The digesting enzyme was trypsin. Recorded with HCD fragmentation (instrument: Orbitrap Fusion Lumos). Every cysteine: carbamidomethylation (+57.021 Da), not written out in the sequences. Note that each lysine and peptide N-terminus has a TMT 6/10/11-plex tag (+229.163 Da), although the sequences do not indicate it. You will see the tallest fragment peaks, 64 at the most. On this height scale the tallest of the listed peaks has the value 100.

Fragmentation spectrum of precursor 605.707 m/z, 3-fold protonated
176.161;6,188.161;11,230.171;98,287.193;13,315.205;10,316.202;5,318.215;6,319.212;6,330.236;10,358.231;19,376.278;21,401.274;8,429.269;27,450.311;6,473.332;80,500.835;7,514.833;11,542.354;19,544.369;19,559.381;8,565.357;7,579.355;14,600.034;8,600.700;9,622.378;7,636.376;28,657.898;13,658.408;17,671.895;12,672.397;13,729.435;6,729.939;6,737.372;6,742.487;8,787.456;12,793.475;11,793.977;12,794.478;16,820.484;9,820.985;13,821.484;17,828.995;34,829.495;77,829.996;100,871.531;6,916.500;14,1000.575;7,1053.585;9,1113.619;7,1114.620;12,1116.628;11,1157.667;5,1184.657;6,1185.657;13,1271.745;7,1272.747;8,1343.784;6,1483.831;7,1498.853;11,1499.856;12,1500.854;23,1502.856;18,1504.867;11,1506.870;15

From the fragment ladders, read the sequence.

A precursor at m/z 605.707 with charge 3+ means a neutral mass of 1814.099 Da.

y series, C-terminal end first, starting from the mass of water plus a proton (19.018):
y1 376.278: +357.260 = K(+229.16)
y2 473.332: +97.054 = P
y3 544.369: +71.037 = A
y4 658.408: +114.039 = N
y5 787.456: +129.048 = E
y6 916.500: +129.044 = E
MH+ exceeds the last y ion by 898.61, corresponding to a stretch that the mass alone does not identify

b series, N-terminal residue first, counted from a proton (1.007):
b1 287.193: +286.186 = G with the terminal +229.16
b2 358.231: +71.038 = A
b3 429.269: +71.038 = A
b4 542.354: +113.085 = L/I
b 1271.745: +729.391 = a stretch that the mass alone does not identify
The last b ion falls 525.35 short of MH+ minus water, which corresponds to a stretch that the mass alone does not identify

Given the precursor mass, the b ion at 542.354 and the y ion at 916.500 break bonds that are 357.26 apart: K(+229.16)

The matched sequence, GAALKEENAPK, has a theoretical mass of 1814.087 Da. The masses do not tell L from I, so that choice is not read from the ladders.

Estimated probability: 99%
Assigned peaks: 376.278: y1 | 473.332: y2 | 544.369: y3 | 658.408: y4 | 787.456: y5 | 916.500: y6 | 287.193: b1 | 358.231: b2 | 429.269: b3 | 542.354: b4 | 450.311: b5(2+) | 514.833: b6(2+) | 579.355: b7(2+) | 1271.745: b8 | 636.376: b8(2+) | 671.895: b9(2+) | 330.236: a2 | 401.274: a3 | 600.034: precursor-NH3(3+) | 729.435: internal-LKEE | 230.171: whole tag | 672.397: b9(2+)+i | 1272.747: b8+i